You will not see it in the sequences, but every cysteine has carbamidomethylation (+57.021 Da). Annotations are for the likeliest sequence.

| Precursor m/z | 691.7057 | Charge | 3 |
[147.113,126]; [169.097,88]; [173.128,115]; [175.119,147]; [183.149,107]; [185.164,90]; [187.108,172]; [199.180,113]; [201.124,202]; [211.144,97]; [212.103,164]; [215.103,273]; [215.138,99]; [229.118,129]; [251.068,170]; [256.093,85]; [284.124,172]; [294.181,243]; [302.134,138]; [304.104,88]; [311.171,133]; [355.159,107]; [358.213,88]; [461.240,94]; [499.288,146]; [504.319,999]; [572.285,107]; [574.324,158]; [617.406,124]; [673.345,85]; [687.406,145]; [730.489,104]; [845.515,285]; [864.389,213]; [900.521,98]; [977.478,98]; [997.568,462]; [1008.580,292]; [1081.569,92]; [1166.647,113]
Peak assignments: 997.568 y9; 864.389 b7; 187.108 y2-17; 574.324 y5; 499.288 y9(2+); 687.406 y6; 311.171 internal VPN; 147.113 y1; 572.285 b5; 977.478 b8; 900.521 y8; 461.240 y4
Sequences that fit:
1. LCGQLYEIVPNVLLEQGK [0.99]
PTMs: only the fixed ones
Neutral mass: 2072.095 Da
Residues the ladder does not order: L1-L5, Y6-E7, N11-V12, E15-G17

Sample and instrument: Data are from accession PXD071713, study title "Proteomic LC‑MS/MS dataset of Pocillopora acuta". The material is from Pocillopora acuta. Sample details: material: whole larvae (pool of 10); time: planula larva. Proteins were subjected to digestion with trypsin. Run on Q Exactive HF, fragmented with HCD.